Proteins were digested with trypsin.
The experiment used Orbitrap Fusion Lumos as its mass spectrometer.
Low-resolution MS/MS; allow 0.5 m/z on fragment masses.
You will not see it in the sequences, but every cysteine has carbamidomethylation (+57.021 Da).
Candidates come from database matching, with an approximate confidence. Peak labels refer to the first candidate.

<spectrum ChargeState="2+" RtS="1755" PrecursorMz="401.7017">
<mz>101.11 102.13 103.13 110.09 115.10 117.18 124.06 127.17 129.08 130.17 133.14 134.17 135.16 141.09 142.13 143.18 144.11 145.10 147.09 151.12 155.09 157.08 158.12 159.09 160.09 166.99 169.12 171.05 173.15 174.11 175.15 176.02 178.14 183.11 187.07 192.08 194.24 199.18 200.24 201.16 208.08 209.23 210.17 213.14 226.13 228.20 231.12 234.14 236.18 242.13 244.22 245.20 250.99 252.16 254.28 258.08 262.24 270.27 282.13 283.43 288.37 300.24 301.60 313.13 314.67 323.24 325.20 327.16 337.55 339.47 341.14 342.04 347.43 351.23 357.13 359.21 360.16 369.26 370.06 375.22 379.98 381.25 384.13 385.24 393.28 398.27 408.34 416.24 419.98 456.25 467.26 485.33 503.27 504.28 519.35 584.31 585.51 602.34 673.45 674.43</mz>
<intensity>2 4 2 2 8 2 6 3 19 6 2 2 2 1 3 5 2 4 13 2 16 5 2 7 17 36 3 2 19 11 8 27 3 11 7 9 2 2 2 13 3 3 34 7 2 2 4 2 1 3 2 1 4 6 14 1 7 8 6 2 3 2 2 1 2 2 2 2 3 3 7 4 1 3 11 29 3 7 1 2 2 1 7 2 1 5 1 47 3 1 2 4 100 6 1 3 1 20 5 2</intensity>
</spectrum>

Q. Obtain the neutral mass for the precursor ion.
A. M = (m/z − 1.00728) × 2 = 801.389 Da.

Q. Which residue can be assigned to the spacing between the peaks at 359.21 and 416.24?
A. The residue mass of glycine (G) is 57.02, which matches the gap of 57.03.

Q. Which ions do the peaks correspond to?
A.
- 147.09: y1
- 262.24: y2
- 359.21: y3
- 416.24: y4
- 503.27: y5
- 602.34: y6
- 673.45: y7
- 201.16: b2
- 129.08: y1-H2O
- 398.27: y4-H2O
- 485.33: y5-H2O
- 584.31: y6-H2O
- 183.11: b2-H2O
- 282.13: b3-H2O
- 369.26: b4-H2O
- 102.13: a1
- 173.15: a2
- 360.16: y3 iso1
- 504.28: y5 iso1
- 674.43: y7 iso1

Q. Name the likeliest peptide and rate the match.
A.
#1 EAVSGPDK (confidence 99%)

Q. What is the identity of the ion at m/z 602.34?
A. The ion observed at m/z 602.34 is y6. It represents the last 6 residues (VSGPDK), charge 1+.